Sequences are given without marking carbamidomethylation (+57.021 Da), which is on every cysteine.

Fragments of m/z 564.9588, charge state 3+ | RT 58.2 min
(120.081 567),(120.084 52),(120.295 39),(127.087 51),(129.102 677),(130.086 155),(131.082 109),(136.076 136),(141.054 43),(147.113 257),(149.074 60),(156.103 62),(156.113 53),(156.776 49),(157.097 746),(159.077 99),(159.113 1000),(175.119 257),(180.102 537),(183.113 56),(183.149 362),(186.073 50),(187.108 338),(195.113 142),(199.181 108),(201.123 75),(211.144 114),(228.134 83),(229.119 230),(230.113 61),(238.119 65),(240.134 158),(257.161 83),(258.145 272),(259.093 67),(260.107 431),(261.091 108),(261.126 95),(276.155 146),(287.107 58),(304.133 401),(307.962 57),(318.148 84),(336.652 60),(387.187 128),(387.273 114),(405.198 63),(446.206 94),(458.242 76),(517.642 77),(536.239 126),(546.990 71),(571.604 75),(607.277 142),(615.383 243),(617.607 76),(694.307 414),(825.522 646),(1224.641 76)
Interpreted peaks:
- 147.113: y1
- 276.155: y2
- 405.198: y3
- 536.239: y4
- 607.277: y5
- 694.307: y6
- 187.108: b2
- 318.148: b3
- 446.206: b4
- 129.102: y1-H2O
- 130.086: y1-NH3
- 258.145: y2-H2O
- 387.187: y3-H2O
- 260.107: y4-NH3²⁺
- 159.113: a2
- 458.242: internal VMQV
Best hit: SVMQVVELISAMEEK
Posterior probability: 0.99
Not ruled out: none
Molecular formula: C72H125N17O25S2; Precursor error: +4.2 ppm; Share of listed intensity explained: 40%; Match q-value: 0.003; Source protein: Large ribosomal subunit protein bL12 (rplL, A0A191W0Z4); Organism: Vibrio anguillarum; Termini: one end was not made by the enzyme

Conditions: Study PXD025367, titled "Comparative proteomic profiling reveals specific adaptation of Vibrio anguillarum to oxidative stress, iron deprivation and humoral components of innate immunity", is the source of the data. The origin of the sample is Vibrio anguillarum. Protein cleavage by trypsin. MS/MS on Q Exactive, fragmentation by HCD.